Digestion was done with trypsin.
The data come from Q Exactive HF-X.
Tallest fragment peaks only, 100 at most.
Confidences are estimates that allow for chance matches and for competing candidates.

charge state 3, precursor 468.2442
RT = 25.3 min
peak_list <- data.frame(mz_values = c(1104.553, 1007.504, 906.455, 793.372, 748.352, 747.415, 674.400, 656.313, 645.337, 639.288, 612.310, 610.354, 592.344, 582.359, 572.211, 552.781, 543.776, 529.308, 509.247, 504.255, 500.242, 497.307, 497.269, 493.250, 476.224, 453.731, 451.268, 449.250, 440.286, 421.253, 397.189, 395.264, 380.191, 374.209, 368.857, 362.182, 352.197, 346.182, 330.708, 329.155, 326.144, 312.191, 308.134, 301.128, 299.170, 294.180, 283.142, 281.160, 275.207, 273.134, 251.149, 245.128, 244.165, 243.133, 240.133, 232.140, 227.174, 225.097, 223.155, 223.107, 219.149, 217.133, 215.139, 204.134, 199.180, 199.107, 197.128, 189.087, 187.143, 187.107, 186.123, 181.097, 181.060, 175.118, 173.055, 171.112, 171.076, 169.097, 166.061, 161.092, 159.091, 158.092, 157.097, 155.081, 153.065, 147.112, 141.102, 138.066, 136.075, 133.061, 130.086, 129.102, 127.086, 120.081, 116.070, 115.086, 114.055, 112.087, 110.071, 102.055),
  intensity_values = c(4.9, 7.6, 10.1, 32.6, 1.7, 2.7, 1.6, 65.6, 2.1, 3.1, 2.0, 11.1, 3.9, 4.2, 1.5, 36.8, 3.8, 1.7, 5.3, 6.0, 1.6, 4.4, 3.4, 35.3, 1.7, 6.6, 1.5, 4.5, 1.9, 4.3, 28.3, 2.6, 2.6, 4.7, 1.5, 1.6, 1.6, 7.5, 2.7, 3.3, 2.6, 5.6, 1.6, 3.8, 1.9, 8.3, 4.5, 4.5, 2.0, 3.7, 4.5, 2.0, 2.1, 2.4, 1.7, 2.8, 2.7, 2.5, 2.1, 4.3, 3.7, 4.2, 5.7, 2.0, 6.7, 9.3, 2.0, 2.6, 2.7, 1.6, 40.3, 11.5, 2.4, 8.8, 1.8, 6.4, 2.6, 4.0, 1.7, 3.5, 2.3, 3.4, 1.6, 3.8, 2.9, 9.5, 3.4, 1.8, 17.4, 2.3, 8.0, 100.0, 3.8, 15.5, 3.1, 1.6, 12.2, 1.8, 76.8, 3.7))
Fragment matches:
* 175.118 = y(1) +R
* 232.140 = y(2) +G
* 346.182 = y(3) +N
* 493.250 = y(4) +F
* 656.313 = y(5) +Y
* 793.372 = y(6) +H
* 397.189 = y(6)^2
* 906.455 = y(7) +L
* 453.731 = y(7)^2
* 1007.504 = y(8) +T
* 504.255 = y(8)^2
* 1104.553 = y(9) +P
* 552.781 = y(9)^2
* 368.857 = y(9)^3
* 645.337 = y(11)^2 +GK
* 114.055 = b(1) +(+42.01)-A
* 171.076 = b(2) +G
* 299.170 = b(3) +K
* 497.269 = b(5) +PT
* 610.354 = b(6) +L
* 747.415 = b(7) +H
* 374.209 = b(7)^2
* 158.092 = y(1)-NH3
* 329.155 = y(3)-NH3
* 476.224 = y(4)-NH3
* 639.288 = y(5)-NH3
* 543.776 = y(9)-H2O^2
* 153.065 = b(2)-H2O
* 281.160 = b(3)-H2O
* 240.133 = b(5)-H2O^2
* 592.344 = b(6)-H2O
* 582.359 = a(6)
* 171.112 = internal PT-CO
* 181.097 = internal PT-H2O
* 186.123 = internal GK
* 187.143 = internal TL-CO
* 197.128 = internal TL-H2O
* 199.107 = internal PT
* 215.139 = internal TL
* 223.155 = internal LH-CO
* 251.149 = internal LH
* 273.134 = internal HY-CO
* 294.180 = internal PTL-H2O
* 301.128 = internal HY
* 312.191 = internal PTL
* 352.197 = internal TLH
* 440.286 = internal KPTL
* 449.250 = internal PTLH
* 612.310 = internal PTLHY
* 110.071 = Imm-H
* 112.087 = Imm-R-NH3
* 120.081 = Imm-F
* 136.075 = Imm-Y
Interpretation: (+42.01)-AGKPTLHYFNGR - high
Modifications: acetylation on the N-terminus
Monoisotopic mass: 1401.7153 Da
Mass error: -3.2 ppm
Matched intensity: 70%
Neutral mass: 1401.711 Da
Residues the ladder does not order: none